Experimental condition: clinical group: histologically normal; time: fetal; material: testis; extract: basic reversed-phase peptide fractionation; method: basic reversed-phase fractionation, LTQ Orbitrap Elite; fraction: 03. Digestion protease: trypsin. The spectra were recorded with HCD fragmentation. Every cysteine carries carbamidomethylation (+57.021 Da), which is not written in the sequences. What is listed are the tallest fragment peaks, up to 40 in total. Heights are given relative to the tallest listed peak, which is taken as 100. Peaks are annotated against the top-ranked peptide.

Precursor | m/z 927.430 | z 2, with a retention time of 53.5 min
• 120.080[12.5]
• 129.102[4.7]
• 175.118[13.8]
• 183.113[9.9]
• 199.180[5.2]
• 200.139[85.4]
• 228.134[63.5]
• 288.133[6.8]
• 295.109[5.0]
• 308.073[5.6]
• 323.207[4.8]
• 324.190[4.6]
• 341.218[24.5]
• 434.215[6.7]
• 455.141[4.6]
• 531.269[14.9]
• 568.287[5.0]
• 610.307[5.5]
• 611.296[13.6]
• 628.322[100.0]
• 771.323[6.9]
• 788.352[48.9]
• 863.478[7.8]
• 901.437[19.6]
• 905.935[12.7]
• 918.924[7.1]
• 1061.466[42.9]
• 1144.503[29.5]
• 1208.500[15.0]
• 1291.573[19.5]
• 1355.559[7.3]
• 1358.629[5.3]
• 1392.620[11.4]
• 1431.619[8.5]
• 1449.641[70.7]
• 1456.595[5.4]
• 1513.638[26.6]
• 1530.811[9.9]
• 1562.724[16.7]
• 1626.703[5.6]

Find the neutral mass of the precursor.
Result 1852.845 Da; calc: (m/z − 1.00728) × 2.

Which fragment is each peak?
imm(F) 120.080, y_1 175.118, a_2 200.139, b_2 228.134, internal FM(+15.99) 295.109, internal M(+15.99)C 308.073, b_3-H2O 323.207, b_3-NH3 324.190, b_3 341.218, y_4 434.215, internal FM(+15.99)C 455.141, y_5 531.269, y_6-NH3 611.296, y_6 628.322, y_7-NH3 771.323, y_7 788.352, y_8 901.437, y_9 1061.466, y_10-CH4SO 1144.503, y_10 1208.500, y_11-CH4SO 1291.573, y_11 1355.559, y_12-CH4SO 1392.620, y_13-CH4SO 1449.641, y_13 1513.638, y_14-CH4SO 1562.724

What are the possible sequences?
NLIGTFM(+15.99)CICPPGMAR
Estimated probability: 0.99
Runners-up: -

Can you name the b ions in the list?
b2 and b3.

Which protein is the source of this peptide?
Fibrillin-2 (FBN2, P35556), residues 2314 to 2329.